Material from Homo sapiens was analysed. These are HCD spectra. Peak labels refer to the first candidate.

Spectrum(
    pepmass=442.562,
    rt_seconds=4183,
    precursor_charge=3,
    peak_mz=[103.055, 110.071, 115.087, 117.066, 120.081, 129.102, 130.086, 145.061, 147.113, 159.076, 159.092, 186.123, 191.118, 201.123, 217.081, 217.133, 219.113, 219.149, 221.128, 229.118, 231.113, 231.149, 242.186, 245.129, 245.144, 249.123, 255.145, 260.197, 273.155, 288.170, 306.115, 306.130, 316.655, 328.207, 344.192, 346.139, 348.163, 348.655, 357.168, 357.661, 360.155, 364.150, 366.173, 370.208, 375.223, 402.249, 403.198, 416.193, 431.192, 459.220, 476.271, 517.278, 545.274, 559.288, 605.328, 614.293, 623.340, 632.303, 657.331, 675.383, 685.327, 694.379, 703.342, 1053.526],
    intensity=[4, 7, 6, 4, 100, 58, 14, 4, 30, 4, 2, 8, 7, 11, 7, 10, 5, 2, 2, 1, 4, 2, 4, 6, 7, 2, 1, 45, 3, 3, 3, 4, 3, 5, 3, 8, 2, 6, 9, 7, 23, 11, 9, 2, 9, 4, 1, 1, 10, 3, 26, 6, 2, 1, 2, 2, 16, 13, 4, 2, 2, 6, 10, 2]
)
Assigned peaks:
- 120.081: imm. F
- 129.102: y1-H2O
- 260.197: y2
- 147.113: y1
- 476.271: y4
- 360.155: int PFD
- 623.340: y5
- 130.086: y1-NH3
- 632.303: b6
- 201.123: int DL-CO
- 364.150: int FTD
- 431.192: int PFDA
- 217.133: int PF-CO
- 703.342: b7
- 375.223: y3
- 346.139: int FTD-H2O
- 186.123: int GK
- 217.081: int TD
- 191.118: int AF-CO
- 517.278: b5
- 694.379: y6
- 245.129: int PF
- 219.113: int AF
- 242.186: y2-H2O
- 145.061: b2
- 117.066: a2
- 231.113: int FT-H2O
- 273.155: b3
- 316.655: b6++
- 370.208: b4
- 605.328: y5-H2O
- 249.123: int FT
- 614.293: b6-H2O
- 685.327: b7-H2O
- 221.128: int FT-CO
- 1053.526: y9
- 229.118: int DL
- 255.145: b3-H2O
Match: SGKPFDAFTDLK - 99%
Matched intensity: 82%; Bond coverage: 10 of 11; Observed mass: 1324.664 Da